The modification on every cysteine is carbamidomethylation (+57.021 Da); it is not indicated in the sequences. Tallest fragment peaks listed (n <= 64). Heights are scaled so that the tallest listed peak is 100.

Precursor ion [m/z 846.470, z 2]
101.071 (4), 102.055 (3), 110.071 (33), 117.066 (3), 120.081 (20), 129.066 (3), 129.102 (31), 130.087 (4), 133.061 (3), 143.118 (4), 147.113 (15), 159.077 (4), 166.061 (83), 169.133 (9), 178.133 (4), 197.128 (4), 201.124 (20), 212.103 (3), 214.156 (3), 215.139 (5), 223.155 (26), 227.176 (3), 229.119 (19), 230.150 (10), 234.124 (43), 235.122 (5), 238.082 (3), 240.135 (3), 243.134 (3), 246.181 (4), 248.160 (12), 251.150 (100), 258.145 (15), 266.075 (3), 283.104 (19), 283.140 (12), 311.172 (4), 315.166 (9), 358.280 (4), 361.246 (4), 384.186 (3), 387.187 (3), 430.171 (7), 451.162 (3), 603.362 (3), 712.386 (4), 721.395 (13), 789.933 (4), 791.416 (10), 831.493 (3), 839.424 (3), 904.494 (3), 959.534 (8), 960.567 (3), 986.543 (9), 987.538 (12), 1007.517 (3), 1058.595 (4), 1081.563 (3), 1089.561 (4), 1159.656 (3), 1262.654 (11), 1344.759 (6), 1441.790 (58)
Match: IHPGQTVQEVLELTK [0.99]
Modified residues: none
Calculated mass: 1690.9254 Da
Bond coverage: 11 of 14
Species: Homo sapiens
Residues whose order the peaks leave open: G4-Q5, E9-V10, L11-E12
What each peak is: 101.071 (imm. Q), 102.055 (imm. E), 110.071 (imm. H), 129.102 (y(1)-H2O), 130.087 (y(1)-NH3), 147.113 (y(1)), 197.128 (internal LT-H2O), 201.124 (internal TV), 215.139 (internal LT), 223.155 (a(2)), 229.119 (internal EV), 230.150 (y(2)-H2O), 243.134 (internal LE), 248.160 (y(2)), 251.150 (b(2)), 283.140 (internal PGQ), 361.246 (y(3)), 384.186 (internal PGQT), 603.362 (y(5)), 712.386 (y(13)-H2O^2+), 721.395 (y(13)^2+), 789.933 (y(14)^2+), 831.493 (y(7)), 959.534 (y(8)), 1058.595 (y(9)), 1089.561 (b(10)), 1159.656 (y(10)), 1344.759 (y(12)), 1441.790 (y(13))

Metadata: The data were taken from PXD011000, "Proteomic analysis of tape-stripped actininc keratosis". The sample comes from Homo sapiens. The study evaluates tape stripping of the stratum corneum as a non-invasive way to profile the skin proteome in actinic keratosis. Tape strips from lesional and normal skin of five patients were analysed by label-free LC-MS/MS, each in two technical replicate injections. Conditions of this sample: material: skin stratum corneum (tape strip); clinical group: normal skin. Cleaved with trypsin. Acquired on Q Exactive with HCD.